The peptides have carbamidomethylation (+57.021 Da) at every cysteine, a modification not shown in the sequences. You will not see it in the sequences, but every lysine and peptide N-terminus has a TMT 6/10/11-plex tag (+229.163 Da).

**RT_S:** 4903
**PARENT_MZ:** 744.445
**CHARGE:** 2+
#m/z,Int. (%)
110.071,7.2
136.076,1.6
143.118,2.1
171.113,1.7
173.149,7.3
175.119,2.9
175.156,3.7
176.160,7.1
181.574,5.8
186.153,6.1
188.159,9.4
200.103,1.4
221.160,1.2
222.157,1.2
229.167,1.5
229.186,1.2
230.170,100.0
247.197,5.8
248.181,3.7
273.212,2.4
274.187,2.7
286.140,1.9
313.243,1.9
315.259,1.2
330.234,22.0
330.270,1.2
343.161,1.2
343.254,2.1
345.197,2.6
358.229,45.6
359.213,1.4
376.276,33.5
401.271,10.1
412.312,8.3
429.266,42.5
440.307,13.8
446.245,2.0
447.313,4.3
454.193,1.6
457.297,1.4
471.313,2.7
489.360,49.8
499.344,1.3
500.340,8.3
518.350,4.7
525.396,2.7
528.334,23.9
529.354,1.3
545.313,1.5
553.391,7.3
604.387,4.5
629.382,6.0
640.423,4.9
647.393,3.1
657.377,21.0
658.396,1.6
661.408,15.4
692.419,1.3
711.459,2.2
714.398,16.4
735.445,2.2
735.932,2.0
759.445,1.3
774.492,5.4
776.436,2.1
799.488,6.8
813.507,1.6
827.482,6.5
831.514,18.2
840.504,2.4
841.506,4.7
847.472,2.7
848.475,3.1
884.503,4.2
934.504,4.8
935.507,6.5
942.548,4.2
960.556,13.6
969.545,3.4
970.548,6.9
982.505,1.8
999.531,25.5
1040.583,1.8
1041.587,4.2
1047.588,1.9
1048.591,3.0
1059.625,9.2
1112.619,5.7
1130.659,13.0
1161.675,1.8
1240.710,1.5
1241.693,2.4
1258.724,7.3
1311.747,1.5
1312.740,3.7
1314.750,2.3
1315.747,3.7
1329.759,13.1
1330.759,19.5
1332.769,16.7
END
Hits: {"QAVEGLGDLK": "99%"}
Modifications: only the fixed ones; Theoretical neutral mass: 1486.8761 Da; Matched intensity: 66%; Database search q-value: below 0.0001; Residues whose order the peaks leave open: none
Labelled peaks:
- internal AV-CO, 143.118
- internal AV, 171.113
- cleaved tag, 230.170
- internal VEG, 286.140
- a1, 330.234
- internal GLGD, 343.161
- b1, 358.229
- y1, 376.276
- a2, 401.271
- b2, 429.266
- y2, 489.360
- a3, 500.340
- b3, 528.334
- y3, 604.387
- a4, 629.382
- b4, 657.377
- y4, 661.408
- b5, 714.398
- p-H2O 2+, 735.445
- p-NH3 2+, 735.932
- y5, 774.492
- a6, 799.488
- y6-H2O, 813.507
- b6, 827.482
- y6, 831.514
- b7, 884.503
- y7-H2O, 942.548
- y7, 960.556
- b8-NH3, 982.505
- b8, 999.531
- y8, 1059.625
- b9, 1112.619
- y9, 1130.659

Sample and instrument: Biological source: Mus musculus. Experimental condition: strain: C57BL/6J background; material: hippocampus; time: postnatal day 20; extract: total proteome (phospho-enrichment flow-through), high-pH reversed-phase fraction; tmt mix: 5 control and 5 Ndr1/2 double knockout hippocampi; fraction: high-pH fraction 4. Digestion: trypsin. Fragmentation by HCD; spectra measured on Orbitrap Eclipse.